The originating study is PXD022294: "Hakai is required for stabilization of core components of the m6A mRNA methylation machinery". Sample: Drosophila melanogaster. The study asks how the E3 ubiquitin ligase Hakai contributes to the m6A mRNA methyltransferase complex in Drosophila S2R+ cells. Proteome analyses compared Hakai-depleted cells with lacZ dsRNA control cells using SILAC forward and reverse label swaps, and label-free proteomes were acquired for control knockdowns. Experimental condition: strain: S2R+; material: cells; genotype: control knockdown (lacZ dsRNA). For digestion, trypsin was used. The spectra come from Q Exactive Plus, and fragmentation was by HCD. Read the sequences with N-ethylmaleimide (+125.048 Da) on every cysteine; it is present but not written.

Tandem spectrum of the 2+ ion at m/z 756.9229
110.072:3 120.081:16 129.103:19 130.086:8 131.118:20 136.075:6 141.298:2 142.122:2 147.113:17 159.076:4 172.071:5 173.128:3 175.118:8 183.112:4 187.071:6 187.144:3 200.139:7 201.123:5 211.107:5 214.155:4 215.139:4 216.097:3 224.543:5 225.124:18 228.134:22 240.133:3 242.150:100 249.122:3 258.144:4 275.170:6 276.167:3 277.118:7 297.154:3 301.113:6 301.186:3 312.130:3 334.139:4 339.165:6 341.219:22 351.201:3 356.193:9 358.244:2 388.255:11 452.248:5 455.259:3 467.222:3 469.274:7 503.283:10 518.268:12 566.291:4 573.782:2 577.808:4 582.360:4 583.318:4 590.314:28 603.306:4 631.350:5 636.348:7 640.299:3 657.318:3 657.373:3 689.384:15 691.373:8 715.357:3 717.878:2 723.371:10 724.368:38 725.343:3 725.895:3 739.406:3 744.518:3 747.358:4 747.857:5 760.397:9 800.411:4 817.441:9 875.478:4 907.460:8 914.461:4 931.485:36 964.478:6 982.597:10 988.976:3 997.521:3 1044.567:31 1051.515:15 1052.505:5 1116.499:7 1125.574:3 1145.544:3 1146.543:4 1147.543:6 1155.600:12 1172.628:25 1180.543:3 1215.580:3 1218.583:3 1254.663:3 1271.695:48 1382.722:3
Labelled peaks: 129.103 [y1-H2O], 130.086 [y1-NH3], 147.113 [y1], 200.139 [int QV-CO], 214.155 [a2], 225.124 [b2-NH3], 228.134 [int QV], 242.150 [b2], 258.144 [y2-NH3], 275.170 [y2], 341.219 [b3], 356.193 [int QVQ], 388.255 [y3], 452.248 [b4-NH3], 455.259 [int VQLN], 469.274 [b4], 503.283 [y4], 577.808 [y10-H2O++], 582.360 [b5], 590.314 [y5], 636.348 [y11++], 689.384 [y6], 691.373 [y12-H2O++], 800.411 [y7-NH3], 817.441 [y7], 914.461 [y8-NH3], 931.485 [y8], 1044.567 [y9], 1155.600 [y10-NH3], 1172.628 [y10], 1254.663 [y11-NH3], 1271.695 [y11], 1382.722 [y12-NH3]
ID: IQVQLNQVSDLQK [0.99]
Modifications: none; Molecular formula: C65H113N19O22; Precursor mass error: +0.3 ppm; Share of listed intensity explained: 58%; Cleavages seen: 11 of 12